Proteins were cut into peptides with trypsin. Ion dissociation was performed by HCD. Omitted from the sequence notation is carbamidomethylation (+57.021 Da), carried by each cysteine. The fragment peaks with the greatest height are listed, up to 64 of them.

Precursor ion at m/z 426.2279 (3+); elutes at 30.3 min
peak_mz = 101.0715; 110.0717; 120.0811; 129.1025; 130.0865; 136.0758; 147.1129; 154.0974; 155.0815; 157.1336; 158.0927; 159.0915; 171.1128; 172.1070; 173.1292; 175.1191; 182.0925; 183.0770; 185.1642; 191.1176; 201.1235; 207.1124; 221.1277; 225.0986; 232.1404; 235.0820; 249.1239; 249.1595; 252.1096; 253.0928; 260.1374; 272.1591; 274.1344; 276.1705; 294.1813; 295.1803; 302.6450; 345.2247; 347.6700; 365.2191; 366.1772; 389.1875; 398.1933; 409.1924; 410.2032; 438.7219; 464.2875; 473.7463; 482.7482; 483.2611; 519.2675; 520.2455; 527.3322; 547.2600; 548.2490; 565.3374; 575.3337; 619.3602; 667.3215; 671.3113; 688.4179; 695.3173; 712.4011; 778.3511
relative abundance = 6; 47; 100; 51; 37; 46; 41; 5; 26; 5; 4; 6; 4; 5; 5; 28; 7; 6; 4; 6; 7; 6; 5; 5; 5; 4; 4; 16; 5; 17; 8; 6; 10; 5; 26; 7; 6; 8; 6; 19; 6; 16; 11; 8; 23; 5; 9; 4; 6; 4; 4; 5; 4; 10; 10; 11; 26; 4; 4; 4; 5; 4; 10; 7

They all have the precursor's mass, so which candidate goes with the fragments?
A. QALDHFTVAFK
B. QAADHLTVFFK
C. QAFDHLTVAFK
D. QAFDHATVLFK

Answer: A
Ion types: b and y; matched: 7 for A, 3 for B, 5 for C and 2 for D.

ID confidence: near certain
Fragment ions: 147.1129 is y1; 294.1813 is y2; 365.2191 is y3; 464.2875 is y4; 565.3374 is y5; 712.4011 is y6; 482.7482 is y8^2+; 129.1025 is y1-18; 130.0865 is y1-17; 276.1705 is y2-18; 473.7463 is y8-18^2+; 182.0925 is b2-18; 183.0770 is b2-17; 295.1803 is b3-18; 410.2032 is b4-18; 547.2600 is b5-18; 548.2490 is b5-17; 274.1344 is b5-18^2+; 695.3173 is b6-17; 347.6700 is b6-18^2+; 398.1933 is b7-18^2+; 101.0715 is a1; 172.1070 is a2; 171.1128 is internal VA; 173.1292 is internal TV-28; 201.1235 is internal TV; 221.1277 is internal FT-28; 225.0986 is internal DH-28; 249.1239 is internal FT; 253.0928 is internal DH; 272.1591 is internal TVA; 366.1772 is internal LDH; 110.0717 is Imm-H; 120.0811 is Imm-F